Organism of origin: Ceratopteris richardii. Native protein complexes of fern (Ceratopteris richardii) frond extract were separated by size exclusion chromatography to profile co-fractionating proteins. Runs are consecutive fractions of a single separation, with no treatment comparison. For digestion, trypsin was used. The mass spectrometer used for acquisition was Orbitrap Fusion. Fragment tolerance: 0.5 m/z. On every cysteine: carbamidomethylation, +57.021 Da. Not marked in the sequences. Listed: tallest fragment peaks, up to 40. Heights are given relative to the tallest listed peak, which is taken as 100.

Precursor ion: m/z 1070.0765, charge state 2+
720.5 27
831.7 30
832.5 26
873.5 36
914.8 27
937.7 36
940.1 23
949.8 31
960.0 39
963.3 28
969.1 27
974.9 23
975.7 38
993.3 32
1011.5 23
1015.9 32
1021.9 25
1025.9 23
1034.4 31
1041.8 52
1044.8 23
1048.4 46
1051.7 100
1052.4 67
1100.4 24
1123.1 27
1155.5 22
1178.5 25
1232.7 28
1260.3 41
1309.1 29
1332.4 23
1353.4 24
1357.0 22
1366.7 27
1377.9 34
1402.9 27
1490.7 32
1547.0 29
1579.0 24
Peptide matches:
* NYGNISASTVLFVLDELRK [60%]
* SHRQLGSIGAGTTPGRVYPGK [10%]
Different peptides fit this precursor.
Peak identities (top candidate):
1490.7	y13+
720.5	b7+
1366.7	b13+